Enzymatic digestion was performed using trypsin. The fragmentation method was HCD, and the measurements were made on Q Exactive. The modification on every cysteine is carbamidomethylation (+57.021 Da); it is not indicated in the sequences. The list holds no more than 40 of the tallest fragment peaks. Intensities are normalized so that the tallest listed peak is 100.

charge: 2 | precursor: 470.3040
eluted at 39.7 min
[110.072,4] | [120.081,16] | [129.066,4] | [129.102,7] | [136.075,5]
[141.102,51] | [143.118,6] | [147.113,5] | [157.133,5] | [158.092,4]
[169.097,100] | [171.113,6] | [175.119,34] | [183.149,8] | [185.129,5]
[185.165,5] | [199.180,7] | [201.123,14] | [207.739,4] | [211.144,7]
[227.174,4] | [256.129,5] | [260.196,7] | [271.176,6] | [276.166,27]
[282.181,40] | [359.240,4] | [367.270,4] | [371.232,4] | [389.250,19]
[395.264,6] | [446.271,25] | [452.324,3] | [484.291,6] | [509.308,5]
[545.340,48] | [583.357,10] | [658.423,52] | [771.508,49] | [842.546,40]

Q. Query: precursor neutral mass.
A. Evaluating 2 × (m/z − 1.00728) gives 938.593 Da.

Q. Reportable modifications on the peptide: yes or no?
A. No reportable modification.

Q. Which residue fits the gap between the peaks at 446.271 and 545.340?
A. Difference 99.069, in line with valine (V) (residue mass 99.068).

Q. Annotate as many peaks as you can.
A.
- y1, 175.12
- y3, 359.24
- y4, 446.27
- y5, 545.34
- y6, 658.42
- y7, 771.51
- y8, 842.55
- b2, 169.10
- b3, 282.18
- b4, 395.26
- y1-NH3, 158.09
- y2-NH3, 271.18
- a2, 141.10
- a4, 367.27
- internal-AL-CO, 157.13
- internal-AL, 185.13
- internal-LL-CO, 199.18
- internal-LL, 227.17

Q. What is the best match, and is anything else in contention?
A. PALLVSAIR
Conf.: confident, 99%
Lower-ranked matches: n/a

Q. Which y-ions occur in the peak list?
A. y1, y3, y4, y5, y6, y7 and y8.

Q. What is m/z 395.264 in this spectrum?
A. You are looking at b4 at m/z 395.264, which corresponds to the first 4 residues (PALL), charge 1+.

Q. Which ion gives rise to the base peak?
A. Peak m/z 169.097 -> b2: the first 2 residues (PA), charge 1+.